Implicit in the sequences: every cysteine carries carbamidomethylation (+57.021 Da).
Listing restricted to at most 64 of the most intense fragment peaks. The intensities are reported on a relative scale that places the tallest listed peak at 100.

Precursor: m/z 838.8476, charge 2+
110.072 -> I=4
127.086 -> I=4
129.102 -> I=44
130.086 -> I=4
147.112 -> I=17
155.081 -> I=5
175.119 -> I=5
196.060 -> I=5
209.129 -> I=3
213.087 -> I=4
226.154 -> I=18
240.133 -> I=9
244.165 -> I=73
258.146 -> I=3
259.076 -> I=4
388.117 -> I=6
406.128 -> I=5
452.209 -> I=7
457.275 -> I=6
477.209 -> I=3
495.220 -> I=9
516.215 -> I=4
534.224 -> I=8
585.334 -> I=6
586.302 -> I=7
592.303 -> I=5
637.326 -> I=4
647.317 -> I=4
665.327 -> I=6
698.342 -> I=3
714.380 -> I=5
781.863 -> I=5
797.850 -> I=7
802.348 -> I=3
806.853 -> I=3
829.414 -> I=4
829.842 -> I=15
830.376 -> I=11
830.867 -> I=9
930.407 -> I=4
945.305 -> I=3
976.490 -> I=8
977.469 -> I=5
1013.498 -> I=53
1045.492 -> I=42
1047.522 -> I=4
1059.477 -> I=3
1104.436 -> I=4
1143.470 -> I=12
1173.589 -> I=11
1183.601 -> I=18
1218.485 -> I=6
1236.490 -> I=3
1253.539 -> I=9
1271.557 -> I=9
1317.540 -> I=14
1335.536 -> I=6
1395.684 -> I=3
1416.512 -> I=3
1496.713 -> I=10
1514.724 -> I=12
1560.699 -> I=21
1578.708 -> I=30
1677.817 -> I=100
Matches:
- EM(+15.99)EKS(+79.97)FDEQNVPK 90%
Modified residues: oxidation on M2 and phosphorylation on S5
Elemental formula: C67H106N17O29PS
Precursor mass error: +0.3 ppm
Bond coverage: 9 of 12
From protein: Supervillin (SVIL, O95425)
Species: Homo sapiens
Residues whose order the peaks leave open: E1-E3, N10-V11
Peak labels: 129.10 y1-H2O+; 130.09 y1-NH3+; 147.11 y1+; 213.09 b2-CH4SO+; 226.15 y2-H2O+; 244.17 y2+; 259.08 b2-H2O+; 388.12 b3-H2O+; 406.13 b3+; 457.28 y4+; 516.22 b4-H2O+; 534.22 b4+; 585.33 y5+; 714.38 y6+; 829.41 y7+; 829.84 parent-H2O++; 945.31 b7-H2O+; 976.49 y8+; 1045.49 y9-H3PO4+; 1143.47 y9+; 1173.59 y10-H3PO4+; 1236.49 b10-H3PO4+; 1253.54 y10-H2O+; 1271.56 y10+; 1335.54 b11-H3PO4+; 1416.51 b11-NH3+

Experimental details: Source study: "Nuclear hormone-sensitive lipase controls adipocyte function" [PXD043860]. Sample organism: Homo sapiens. Enzyme: trypsin. The instrument in this experiment was Q Exactive. Fragments with a clear isotope pattern were recalculated as singly charged ions.